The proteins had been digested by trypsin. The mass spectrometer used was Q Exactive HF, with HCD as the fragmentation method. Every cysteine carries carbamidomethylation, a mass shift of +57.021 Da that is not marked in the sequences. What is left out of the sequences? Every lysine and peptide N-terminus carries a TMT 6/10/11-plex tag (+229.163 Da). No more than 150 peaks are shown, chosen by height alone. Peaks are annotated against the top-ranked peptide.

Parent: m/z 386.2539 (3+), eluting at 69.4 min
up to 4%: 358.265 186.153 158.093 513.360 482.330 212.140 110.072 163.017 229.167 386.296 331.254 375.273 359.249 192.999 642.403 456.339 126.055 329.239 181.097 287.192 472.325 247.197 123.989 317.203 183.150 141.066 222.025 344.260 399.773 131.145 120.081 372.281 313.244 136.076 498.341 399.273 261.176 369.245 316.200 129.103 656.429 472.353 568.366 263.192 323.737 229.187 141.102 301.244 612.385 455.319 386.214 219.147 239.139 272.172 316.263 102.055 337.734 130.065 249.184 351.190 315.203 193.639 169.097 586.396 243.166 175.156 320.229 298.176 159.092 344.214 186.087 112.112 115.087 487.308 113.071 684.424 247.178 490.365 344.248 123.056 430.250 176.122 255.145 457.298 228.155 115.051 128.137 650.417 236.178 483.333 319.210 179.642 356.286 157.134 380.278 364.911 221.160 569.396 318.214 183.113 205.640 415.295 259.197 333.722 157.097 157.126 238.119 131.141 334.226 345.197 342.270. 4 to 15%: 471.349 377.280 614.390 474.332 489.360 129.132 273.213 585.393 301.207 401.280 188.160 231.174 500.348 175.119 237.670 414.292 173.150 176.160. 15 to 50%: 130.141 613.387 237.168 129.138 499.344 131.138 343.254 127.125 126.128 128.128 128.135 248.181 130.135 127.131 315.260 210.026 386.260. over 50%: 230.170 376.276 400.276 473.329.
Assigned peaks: 126.128 = tag reporter; 127.125 = tag reporter; 127.131 = tag reporter; 128.128 = tag reporter; 128.135 = tag reporter; 128.137 = tag reporter; 129.103 = internal GV-28; 129.132 = tag reporter; 129.138 = tag reporter; 130.135 = tag reporter; 130.141 = tag reporter; 131.138 = tag reporter; 131.141 = tag reporter; 131.145 = tag reporter; 141.102 = internal AP-28; 157.097 = internal GV; 158.093 = internal NA-28; 169.097 = internal AP; 186.087 = internal NA; 230.170 = intact tag; 231.174 = intact tag+i; 237.168 = y2^2; 237.670 = y2^2+i; 272.172 = y6^3; 315.260 = a1; 316.263 = a1+i; 343.254 = b1; 344.260 = b1+i; 358.265 = y1-18; 359.249 = y1-17; 372.281 = a2; 376.276 = y1; 377.280 = y1+i; 400.276 = b2; 401.280 = b2+i; 455.319 = y2-18; 471.349 = a3; 472.353 = a3+i; 473.329 = y2; 474.332 = y2+i; 499.344 = b3; 500.348 = b3+i; 585.393 = a4; 586.396 = a4+i; 613.387 = b4; 614.390 = b4+i; 656.429 = a5; 684.424 = b5
Peptide call: IGVNAPK
Match probability: 95%
Mods: only the fixed ones
Error: +1.5 ppm
Backbone bonds with an ion: 6 of 6
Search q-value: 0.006
Residues whose order the peaks leave open: none